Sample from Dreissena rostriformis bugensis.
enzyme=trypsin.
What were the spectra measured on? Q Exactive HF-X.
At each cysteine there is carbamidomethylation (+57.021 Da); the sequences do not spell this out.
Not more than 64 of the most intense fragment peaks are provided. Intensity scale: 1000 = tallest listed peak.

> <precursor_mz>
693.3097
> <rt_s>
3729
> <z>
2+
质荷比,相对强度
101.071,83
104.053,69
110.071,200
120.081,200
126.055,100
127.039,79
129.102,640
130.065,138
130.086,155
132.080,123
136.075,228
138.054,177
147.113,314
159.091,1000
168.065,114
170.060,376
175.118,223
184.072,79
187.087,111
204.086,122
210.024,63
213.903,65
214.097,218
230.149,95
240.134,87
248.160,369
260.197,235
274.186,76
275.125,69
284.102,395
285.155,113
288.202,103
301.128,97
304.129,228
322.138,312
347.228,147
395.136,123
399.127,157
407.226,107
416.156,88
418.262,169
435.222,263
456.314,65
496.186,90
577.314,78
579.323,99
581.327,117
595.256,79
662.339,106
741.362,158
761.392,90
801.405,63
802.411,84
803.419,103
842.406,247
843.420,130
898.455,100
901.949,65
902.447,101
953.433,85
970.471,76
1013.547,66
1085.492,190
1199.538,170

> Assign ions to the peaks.
imm W (159.091), y1-H2O (129.102), b2-NH3 (284.102), y2 (248.160), y1 (147.113), internal-YAVT (435.222), y7 (842.406), imm Y (136.075), y9 (1085.492), y10 (1199.538), y4 (418.262), y6 (741.362), b3-NH3 (399.127), y1-NH3 (130.086), y3 (347.228), internal-CYA (395.136), y5 (581.327), b2 (301.128), y2-H2O (230.149), internal-TCYA (496.186), b3 (416.156), y8-NH3 (953.433), imm Q (101.071), y8 (970.471)

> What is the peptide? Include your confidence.
1) WNDQTCYAVTK	very strong

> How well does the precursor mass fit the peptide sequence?
The mass error is -2.4 ppm, as the calculated m/z is 693.3114.

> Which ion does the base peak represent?
m/z 159.091 represents imm W, namely the immonium ion of tryptophan.

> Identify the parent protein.
C-type lectin domain-containing protein (DPMN_080286, A0A9D3YUT1, Dreissena polymorpha), residues 1176 to 1186.

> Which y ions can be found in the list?
y1, y2, y3, y4, y5, y6, y7, y8, y9 and y10.